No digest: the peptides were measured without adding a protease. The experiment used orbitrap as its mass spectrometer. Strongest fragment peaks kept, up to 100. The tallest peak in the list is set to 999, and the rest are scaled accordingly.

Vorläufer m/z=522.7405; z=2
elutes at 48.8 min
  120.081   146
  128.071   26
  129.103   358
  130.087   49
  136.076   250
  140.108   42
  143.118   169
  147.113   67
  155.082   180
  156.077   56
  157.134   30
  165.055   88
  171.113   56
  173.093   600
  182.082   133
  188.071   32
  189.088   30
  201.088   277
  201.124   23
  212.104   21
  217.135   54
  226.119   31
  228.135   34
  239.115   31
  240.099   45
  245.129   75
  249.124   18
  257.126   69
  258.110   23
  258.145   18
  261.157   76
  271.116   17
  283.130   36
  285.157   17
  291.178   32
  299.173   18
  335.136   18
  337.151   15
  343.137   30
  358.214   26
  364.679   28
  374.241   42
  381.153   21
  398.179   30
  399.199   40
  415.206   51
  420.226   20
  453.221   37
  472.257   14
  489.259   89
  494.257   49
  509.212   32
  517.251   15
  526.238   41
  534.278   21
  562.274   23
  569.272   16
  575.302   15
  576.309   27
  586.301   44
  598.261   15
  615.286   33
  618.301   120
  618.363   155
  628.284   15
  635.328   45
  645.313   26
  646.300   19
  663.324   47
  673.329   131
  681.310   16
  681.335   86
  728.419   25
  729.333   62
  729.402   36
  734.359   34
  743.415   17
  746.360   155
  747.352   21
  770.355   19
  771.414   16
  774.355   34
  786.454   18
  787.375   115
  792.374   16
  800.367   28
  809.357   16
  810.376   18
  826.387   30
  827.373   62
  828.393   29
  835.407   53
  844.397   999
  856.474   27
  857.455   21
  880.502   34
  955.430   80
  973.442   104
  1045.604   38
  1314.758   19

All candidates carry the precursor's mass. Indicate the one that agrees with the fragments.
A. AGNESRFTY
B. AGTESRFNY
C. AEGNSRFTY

Pick C, AEGNSRFTY. Count of matched b and y ions: 6 for A, 2 for B and 10 for C.

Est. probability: 99%
Annotation: 182.08 y1; 283.13 y2; 586.30 y4; 673.33 y5; 787.38 y6; 844.40 y7; 973.44 y8; 201.09 b2; 258.11 b3; 615.29 b6; 569.27 y4-NH3; 770.36 y6-NH3; 826.39 y7-H2O; 827.37 y7-NH3; 955.43 y8-H2O; 240.10 b3-H2O; 598.26 b6-NH3; 173.09 a2; 249.12 internal FT; 415.21 internal GNSR; 120.08 F immonium; 136.08 Y immonium